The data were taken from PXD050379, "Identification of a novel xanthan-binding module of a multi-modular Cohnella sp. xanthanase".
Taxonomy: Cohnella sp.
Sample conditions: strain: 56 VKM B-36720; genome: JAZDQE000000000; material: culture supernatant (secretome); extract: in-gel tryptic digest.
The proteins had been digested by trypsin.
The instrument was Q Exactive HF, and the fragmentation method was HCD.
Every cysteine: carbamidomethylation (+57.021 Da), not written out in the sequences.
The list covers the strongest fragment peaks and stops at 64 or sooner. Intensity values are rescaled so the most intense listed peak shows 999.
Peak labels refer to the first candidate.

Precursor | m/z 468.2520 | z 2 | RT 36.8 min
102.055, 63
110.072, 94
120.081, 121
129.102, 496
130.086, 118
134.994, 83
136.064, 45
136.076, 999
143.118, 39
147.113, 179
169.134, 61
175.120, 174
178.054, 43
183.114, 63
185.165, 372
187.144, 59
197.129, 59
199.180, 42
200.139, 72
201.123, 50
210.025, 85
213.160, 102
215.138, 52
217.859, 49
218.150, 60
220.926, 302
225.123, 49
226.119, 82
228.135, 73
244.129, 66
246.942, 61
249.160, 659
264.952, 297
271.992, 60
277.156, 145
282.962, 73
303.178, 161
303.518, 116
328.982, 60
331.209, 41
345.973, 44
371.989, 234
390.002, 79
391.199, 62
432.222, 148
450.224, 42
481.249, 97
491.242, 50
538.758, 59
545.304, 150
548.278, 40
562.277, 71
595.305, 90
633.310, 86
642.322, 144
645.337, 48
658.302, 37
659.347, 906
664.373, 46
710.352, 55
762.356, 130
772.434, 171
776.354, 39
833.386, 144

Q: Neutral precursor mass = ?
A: 934.489 Da, obtained as 2 × (m/z − 1.00728).

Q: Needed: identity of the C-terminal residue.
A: Arginine, R.

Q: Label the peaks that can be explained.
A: immonium E at 102.055; immonium Y at 136.076; y1 at 175.120; internal LN-CO at 200.139; internal LN at 228.135; a2 at 249.160; b2 at 277.156; y2 at 303.178; b3 at 391.199; y3 at 432.222; y4 at 545.304; y5-NH3 at 642.322; y5 at 659.347; y6 at 772.434

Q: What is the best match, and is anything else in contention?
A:
1. YLNIEQR (confident)

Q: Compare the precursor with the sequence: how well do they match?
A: Theoretical m/z = 468.2509, thus error = +2.4 ppm.